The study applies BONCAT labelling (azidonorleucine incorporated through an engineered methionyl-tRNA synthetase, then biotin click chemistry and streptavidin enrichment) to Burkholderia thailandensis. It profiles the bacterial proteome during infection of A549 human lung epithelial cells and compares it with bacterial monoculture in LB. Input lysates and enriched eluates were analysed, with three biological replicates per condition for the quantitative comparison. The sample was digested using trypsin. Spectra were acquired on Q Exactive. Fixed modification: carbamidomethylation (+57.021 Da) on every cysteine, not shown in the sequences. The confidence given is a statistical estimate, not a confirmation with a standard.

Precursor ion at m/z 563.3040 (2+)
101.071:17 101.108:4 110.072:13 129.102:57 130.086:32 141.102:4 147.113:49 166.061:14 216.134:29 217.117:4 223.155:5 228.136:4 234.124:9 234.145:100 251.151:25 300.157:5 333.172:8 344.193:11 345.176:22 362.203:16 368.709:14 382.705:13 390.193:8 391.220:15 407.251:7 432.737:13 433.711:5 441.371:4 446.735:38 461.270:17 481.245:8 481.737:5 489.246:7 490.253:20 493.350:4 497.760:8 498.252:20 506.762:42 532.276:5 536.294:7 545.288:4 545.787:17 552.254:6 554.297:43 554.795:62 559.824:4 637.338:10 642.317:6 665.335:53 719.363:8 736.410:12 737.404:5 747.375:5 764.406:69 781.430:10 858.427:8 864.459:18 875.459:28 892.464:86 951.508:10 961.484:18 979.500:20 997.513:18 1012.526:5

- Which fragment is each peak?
  y1 147.113, y2 234.145, y3 362.203, y4 461.270, y6 719.363, y7 875.459, y8 1012.526, y8++ 506.762, b2 251.151, b3 407.251, b4 536.294, b5 665.335, b5++ 333.172, b6 764.406, b6++ 382.705, b7 892.464, b7++ 446.735, b8 979.500, b8++ 490.253, y1-H2O 129.102, y1-NH3 130.086, y2-H2O 216.134, y2-NH3 217.117, y3-H2O 344.193, y3-NH3 345.176, y7-NH3 858.427, y8-H2O++ 497.760, y8-NH3++ 498.252, b6-NH3 747.375, b8-H2O 961.484, b8-H2O++ 481.245, b8-NH3++ 481.737, a2 223.155, a5 637.338, a6 736.410, p-H2O++ 554.297, p-NH3++ 554.795, int(VQ) 228.136, int(HREE) 552.254, imm Q 101.071, imm K 101.108, imm H 110.072

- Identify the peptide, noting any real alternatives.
  IHREEVQSK (prob. 0.99)

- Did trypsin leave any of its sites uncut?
  The peptide has 1, after R3.